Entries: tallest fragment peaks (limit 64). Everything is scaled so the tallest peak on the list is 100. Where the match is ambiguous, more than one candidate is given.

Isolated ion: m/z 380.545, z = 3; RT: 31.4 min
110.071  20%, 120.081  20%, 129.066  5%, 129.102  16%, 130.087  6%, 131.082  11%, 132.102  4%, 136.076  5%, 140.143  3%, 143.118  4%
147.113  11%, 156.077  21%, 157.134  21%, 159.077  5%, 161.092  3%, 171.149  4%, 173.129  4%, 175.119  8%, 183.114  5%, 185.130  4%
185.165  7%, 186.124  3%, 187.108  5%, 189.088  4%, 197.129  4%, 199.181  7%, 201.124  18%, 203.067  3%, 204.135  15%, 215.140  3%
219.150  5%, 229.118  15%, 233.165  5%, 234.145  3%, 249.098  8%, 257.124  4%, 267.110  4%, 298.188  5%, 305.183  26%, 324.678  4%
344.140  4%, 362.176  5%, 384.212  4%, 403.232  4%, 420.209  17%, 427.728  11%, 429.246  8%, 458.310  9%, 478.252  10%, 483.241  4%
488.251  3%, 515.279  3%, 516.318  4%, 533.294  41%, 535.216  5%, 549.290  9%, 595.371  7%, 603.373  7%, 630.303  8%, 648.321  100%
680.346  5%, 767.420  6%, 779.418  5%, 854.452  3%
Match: ALTSGDHGIIR, good, 85%
Molecular formula: C48H82N16O16; Calculated mass: 1138.6095 Da; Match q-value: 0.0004; From protein: Coatomer subunit alpha (copa, Q6DRK5); Residues: 552-562; Neutral mass: 1138.613 Da; Cleavage: one end was not made by the enzyme; Order not fixed by the main ion series: A1-L2, G5-D6, G8-I10
Fragment assignments:
110.071  20% = H immonium, 120.081  20% = ?, 129.066  5% = ?, 129.102  16% = ?, 130.087  6% = ?, 131.082  11% = ?, 132.102  4% = ?, 136.076  5% = ?, 140.143  3% = ?, 143.118  4% = ?
147.113  11% = ?, 156.077  21% = ?, 157.134  21% = a2, 159.077  5% = ?, 161.092  3% = ?, 171.149  4% = ?, 173.129  4% = ?, 175.119  8% = y1, 183.114  5% = ?, 185.130  4% = b2
185.165  7% = ?, 186.124  3% = ?, 187.108  5% = ?, 189.088  4% = ?, 197.129  4% = ?, 199.181  7% = ?, 201.124  18% = ?, 203.067  3% = ?, 204.135  15% = ?, 215.140  3% = ?
219.150  5% = ?, 229.118  15% = ?, 233.165  5% = ?, 234.145  3% = ?, 249.098  8% = ?, 257.124  4% = ?, 267.110  4% = ?, 298.188  5% = y5^2+, 305.183  26% = ?, 324.678  4% = ?
344.140  4% = ?, 362.176  5% = ?, 384.212  4% = y7^2+, 403.232  4% = ?, 420.209  17% = ?, 427.728  11% = y8^2+, 429.246  8% = ?, 458.310  9% = y4, 478.252  10% = y9^2+, 483.241  4% = ?
488.251  3% = ?, 515.279  3% = ?, 516.318  4% = ?, 533.294  41% = ?, 535.216  5% = ?, 549.290  9% = ?, 595.371  7% = y5, 603.373  7% = ?, 630.303  8% = ?, 648.321  100% = ?
680.346  5% = ?, 767.420  6% = y7, 779.418  5% = ?, 854.452  3% = y8

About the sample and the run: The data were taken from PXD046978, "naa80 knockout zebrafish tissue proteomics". Sample organism: Danio rerio. Proteins were proteolysed with trypsin. Mass spectrometer Orbitrap Exploris 480, fragmentation HCD.